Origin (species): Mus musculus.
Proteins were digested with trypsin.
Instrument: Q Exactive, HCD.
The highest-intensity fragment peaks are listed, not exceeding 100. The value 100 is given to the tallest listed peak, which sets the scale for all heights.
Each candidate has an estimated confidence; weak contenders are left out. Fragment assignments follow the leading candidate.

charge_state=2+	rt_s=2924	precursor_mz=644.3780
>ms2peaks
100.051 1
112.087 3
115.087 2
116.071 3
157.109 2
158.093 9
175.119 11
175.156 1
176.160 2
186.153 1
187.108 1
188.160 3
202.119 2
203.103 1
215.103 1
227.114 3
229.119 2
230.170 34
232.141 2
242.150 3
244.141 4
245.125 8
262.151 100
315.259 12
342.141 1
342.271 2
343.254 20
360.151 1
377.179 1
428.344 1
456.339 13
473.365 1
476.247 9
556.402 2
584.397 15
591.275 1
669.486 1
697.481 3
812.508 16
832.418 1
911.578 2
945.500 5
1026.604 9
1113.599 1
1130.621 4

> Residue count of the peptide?
Number of residues: 9.

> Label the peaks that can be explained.
y2 = 262.151, tag ion = 230.170, b1 = 343.254, b5 = 812.508, b3 = 584.397, b2 = 456.339, a1 = 315.259, y1 = 175.119, y4 = 476.247, y1-NH3 = 158.093, b7 = 1026.604, y2-NH3 = 245.125, y8 = 945.500, y2-H2O = 244.141, immonium R-NH3 = 112.087, b4 = 697.481, internal LQ = 242.150, y1-H2O = 157.109, b6 = 911.578, a3 = 556.402, internal LD = 229.119, a2 = 428.344, y3 = 377.179, y3-NH3 = 360.151, internal DV = 215.103, y7 = 832.418, internal DV-CO = 187.108, y5 = 591.275, a4 = 669.486

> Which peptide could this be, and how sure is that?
{"[TMT6plex]-ILQLDVDSR": "99%"}